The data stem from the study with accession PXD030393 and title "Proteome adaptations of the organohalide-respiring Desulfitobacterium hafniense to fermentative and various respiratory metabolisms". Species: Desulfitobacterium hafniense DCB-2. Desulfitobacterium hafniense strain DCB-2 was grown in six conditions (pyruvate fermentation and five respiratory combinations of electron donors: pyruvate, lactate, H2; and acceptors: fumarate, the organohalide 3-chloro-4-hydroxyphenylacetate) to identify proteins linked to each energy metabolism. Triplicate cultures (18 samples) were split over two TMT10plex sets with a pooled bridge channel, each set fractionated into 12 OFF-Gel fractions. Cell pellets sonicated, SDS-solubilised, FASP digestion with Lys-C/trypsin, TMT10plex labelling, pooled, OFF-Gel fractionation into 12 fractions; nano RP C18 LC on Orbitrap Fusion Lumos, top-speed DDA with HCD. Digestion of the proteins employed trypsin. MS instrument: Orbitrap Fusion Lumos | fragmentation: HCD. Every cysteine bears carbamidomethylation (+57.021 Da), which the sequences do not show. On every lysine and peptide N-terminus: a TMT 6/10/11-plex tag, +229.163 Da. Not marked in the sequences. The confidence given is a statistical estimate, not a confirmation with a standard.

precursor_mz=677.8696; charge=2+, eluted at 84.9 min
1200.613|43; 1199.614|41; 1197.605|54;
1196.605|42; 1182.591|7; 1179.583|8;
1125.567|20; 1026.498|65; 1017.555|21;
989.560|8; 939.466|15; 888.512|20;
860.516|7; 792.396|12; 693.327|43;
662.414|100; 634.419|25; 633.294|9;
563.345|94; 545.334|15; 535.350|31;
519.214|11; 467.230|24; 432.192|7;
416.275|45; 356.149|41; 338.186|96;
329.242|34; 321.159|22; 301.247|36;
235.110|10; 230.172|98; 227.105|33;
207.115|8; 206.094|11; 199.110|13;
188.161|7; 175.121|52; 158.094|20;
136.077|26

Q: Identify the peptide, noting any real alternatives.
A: VSFVPEEYR
How sure: firm

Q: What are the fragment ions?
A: 136.077 imm Y; 158.094 y1-NH3; 175.121 y1; 199.110 internal-PE-CO; 207.115 internal-SF-CO; 227.105 internal-PE; 230.172 tag ion; 235.110 internal-SF; 301.247 a1; 321.159 y2-NH3; 329.242 b1; 338.186 y2; 356.149 internal-PEE; 416.275 b2; 467.230 y3; 519.214 internal-PEEY; 535.350 a3; 545.334 b3-H2O; 563.345 b3; 634.419 a4; 662.414 b4; 693.327 y5; 792.396 y6; 860.516 a6; 888.512 b6; 939.466 y7; 989.560 a7; 1017.555 b7; 1026.498 y8

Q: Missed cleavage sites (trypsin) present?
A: No missed sites.

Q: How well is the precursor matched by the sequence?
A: Since the calculated m/z is 677.8639, the error works out to +8.5 ppm.